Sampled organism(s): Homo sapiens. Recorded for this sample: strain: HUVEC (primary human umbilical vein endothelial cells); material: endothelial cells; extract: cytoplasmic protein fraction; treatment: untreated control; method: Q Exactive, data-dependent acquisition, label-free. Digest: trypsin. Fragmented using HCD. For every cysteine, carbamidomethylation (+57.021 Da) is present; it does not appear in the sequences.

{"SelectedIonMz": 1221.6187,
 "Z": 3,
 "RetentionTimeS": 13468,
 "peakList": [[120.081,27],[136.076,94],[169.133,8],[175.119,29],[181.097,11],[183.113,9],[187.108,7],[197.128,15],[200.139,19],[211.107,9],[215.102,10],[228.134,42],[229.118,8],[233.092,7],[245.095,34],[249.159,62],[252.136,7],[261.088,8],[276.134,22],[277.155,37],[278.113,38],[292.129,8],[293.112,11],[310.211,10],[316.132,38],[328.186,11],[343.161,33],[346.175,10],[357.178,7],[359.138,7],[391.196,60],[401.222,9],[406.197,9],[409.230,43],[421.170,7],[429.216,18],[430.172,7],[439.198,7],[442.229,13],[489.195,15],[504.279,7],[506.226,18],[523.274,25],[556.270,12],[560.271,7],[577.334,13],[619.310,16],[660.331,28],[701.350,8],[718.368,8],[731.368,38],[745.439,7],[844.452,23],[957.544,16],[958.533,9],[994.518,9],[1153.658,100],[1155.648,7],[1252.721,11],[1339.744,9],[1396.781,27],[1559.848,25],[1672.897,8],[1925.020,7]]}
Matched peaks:
120.081: F immonium
136.076: Y immonium
169.133: internal-VP-CO
175.119: y1+
187.108: internal-SV
197.128: internal-VP
200.139: internal-NL-CO
215.102: internal-DV
228.134: internal-NL
229.118: internal-LD
245.095: internal-PM(ox)
249.159: a2+
276.134: internal-FQ
277.155: b2+
278.113: internal-YN
292.129: internal-QY
293.112: internal-YE
310.211: internal-PVL
316.132: internal-PM(ox)A
328.186: internal-LDV
343.161: internal-NLD
359.138: internal-NPM(ox)
391.196: b3+
406.197: internal-YEL
409.230: y3+
421.170: internal-QYE
429.216: internal-PM(ox)AL
430.172: internal-NPM(ox)A
439.198: internal-FQY
442.229: internal-NLDV
504.279: b4+
506.226: internal-YNLD
523.274: y4+
577.334: y10++
619.310: b5+
660.331: y5+
701.350: b6-NH3+
718.368: b6+
731.368: y6+
844.452: y7+
957.544: y8+
994.518: y18++
1153.658: y10+
1252.721: y11+
1339.744: y12+
1396.781: y13+
1559.848: y14+
Matches:
1) LYNLDVFQYELYNPM(ox)ALYGSVPVLLAHNPHR	0.99
Molecular formula: C171H252N42O46S
Theoretical neutral mass: 3661.8392 Da
Share of listed intensity explained: 88%
Protein: Neutral alpha-glucosidase AB (GANAB, Q14697)